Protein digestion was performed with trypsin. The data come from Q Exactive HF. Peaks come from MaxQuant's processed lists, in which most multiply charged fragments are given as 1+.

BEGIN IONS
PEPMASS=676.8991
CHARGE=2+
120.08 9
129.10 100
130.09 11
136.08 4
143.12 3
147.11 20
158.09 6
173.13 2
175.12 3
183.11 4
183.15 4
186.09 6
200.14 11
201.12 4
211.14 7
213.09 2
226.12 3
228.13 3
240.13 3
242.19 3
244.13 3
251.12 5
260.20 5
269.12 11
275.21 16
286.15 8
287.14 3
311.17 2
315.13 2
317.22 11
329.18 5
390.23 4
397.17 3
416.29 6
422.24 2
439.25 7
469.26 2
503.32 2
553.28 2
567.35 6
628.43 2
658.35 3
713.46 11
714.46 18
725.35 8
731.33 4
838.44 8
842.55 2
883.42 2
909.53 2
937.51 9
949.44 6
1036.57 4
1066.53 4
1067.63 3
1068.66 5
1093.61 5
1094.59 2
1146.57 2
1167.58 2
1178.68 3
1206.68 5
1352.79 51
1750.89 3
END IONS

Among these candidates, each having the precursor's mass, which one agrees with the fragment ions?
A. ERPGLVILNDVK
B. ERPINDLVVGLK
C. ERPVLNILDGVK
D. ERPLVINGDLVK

Best fit: B

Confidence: very high
Matched peaks: 129.10 -> y1-H2O, 130.09 -> y1-NH3, 147.11 -> y1, 242.19 -> y2-H2O, 260.20 -> y2, 269.12 -> b2-NH3, 286.15 -> b2, 317.22 -> y3, 416.29 -> y4, 469.26 -> b8 2+, 628.43 -> y6, 725.35 -> b6, 838.44 -> b7, 937.51 -> b8, 1036.57 -> b9, 1067.63 -> y10, 1093.61 -> b10, 1178.68 -> a11, 1206.68 -> b11